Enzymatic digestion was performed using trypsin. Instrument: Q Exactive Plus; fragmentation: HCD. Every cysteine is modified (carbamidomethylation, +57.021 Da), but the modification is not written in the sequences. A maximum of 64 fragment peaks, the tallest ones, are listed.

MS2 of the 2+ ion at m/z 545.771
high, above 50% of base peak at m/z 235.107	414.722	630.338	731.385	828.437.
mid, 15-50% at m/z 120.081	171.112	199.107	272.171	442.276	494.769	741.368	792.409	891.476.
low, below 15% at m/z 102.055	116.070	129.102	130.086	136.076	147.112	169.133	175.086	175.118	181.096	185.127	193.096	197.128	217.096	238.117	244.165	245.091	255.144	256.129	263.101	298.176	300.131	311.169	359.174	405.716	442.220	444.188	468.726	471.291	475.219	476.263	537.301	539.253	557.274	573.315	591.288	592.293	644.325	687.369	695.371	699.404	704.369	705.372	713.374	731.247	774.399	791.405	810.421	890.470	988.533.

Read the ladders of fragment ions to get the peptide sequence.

Precursor: m/z 545.771; charge: 2+; neutral mass: 1089.527 Da.

The y-ion series, read from the C-terminus, with a start of 19.018 (water plus a proton):
y1 175.118: +156.100 = R
y2 272.171: +97.053 = P
y4 442.276: +170.105 = a gap that may be A + V, or G + L/I (this step gives no order)
y5 573.315: +131.039 = M
y6 630.338: +57.023 = G
y7 731.385: +101.047 = T
y8 828.437: +97.052 = P
Taking the last y ion from MH+ leaves 262.10 = a gap that may be D + F, or M + M (this step gives no order)

Partial sequence: [262.10]PTGM[170.105]PR.

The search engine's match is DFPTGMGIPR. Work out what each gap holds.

262.10 = DF (calculated 262.095)
170.105 = GI (calculated 170.106)
Whole peptide: calculated 1089.528 Da, measured 1089.527.

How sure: very high, 99%
Fragment annotation:
120.081,immonium F
171.112,int GI
175.118,y1
181.096,int PT-H2O
199.107,int PT
235.107,a2
238.117,int PTG-H2O
245.091,b2-H2O
255.144,y2-NH3
256.129,int PTG
263.101,b2
272.171,y2
359.174,int GMGI
405.716,y8-H2O 2+
414.722,y8 2+
442.276,y4
444.188,int PTGMG
557.274,int PTGMGI
573.315,y5
630.338,y6
713.374,y7-H2O
731.385,y7
810.421,y8-H2O
828.437,y8